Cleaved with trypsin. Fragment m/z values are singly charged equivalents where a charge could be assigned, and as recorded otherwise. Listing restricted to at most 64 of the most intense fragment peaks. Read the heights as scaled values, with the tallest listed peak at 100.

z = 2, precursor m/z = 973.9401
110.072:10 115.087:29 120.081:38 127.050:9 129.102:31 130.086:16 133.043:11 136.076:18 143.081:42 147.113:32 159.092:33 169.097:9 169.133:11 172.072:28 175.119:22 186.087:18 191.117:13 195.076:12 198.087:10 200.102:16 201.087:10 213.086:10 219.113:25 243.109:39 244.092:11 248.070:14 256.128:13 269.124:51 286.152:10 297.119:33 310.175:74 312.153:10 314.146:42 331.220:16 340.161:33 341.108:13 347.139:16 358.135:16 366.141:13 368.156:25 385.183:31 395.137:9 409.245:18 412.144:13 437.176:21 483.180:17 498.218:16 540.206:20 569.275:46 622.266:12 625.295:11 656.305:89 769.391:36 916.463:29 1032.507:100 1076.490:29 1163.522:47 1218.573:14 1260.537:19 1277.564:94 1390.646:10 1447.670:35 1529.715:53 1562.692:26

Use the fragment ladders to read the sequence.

Taking the precursor at m/z 973.9401 with its charge of 2+, we get a neutral mass of 1945.866 Da.

Reading from the C-terminal end, the y series starts at water plus a proton (19.018):
y1 147.113: +128.095 = K
y2 310.175: +163.062 = Y
y3 409.245: +99.070 = V
y4 569.275: +160.030 = C(+57.02)
y5 656.305: +87.030 = S
y6 769.391: +113.086 = L/I
y7 916.463: +147.072 = F
y8 1076.490: +160.027 = C(+57.02)
y9 1163.522: +87.032 = S
y10 1277.564: +114.042 = N
y11 1390.646: +113.082 = L/I
y12 1447.670: +57.024 = G
y13 1562.692: +115.022 = D
Spacing between the final y ion and MH+: 384.18 = residues not identified by this step

b series, N-terminal residue first, counted from a proton (1.007):
b2 143.081: +142.074 = a mass that would fit A + A
b3 200.102: +57.021 = G
b4 314.146: +114.044 = N
b5 385.183: +71.037 = A

So far the sequence reads <142.074>GNADGLNSC[+57.0215]FLSC[+57.0215]VYK, with masses in place of the unread parts. L stands for leucine or isoleucine, which have the same mass.

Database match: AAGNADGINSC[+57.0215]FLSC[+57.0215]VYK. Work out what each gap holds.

AA weighs 142.074, for the gap of 142.074.
Peptide mass: 1945.866 Da (calculated).

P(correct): 0.99
Peak labels: [(115.087, "a2"), (120.081, "F immonium"), (129.102, "y1-H2O"), (130.086, "y1-NH3"), (133.043, "C(cam) immonium"), (136.076, "Y immonium"), (143.081, "b2"), (147.113, "y1"), (172.072, "internal-GN"), (186.087, "internal-NA"), (200.102, "b3"), (243.109, "internal-AGN"), (244.092, "internal-ADG"), (248.070, "internal-SC[+57.0215]"), (286.152, "a4"), (297.119, "b4-NH3"), (310.175, "y2"), (314.146, "b4"), (347.139, "internal-SC[+57.0215]V"), (358.135, "internal-GNAD"), (368.156, "b5-NH3"), (385.183, "b5"), (395.137, "internal-SC[+57.0215]F"), (409.245, "y3"), (483.180, "b6-NH3"), (540.206, "b7-NH3"), (569.275, "y4"), (656.305, "y5"), (769.391, "y6"), (916.463, "y7"), (1076.490, "y8"), (1163.522, "y9"), (1260.537, "y10-NH3"), (1277.564, "y10"), (1390.646, "y11"), (1447.670, "y12"), (1562.692, "y13")]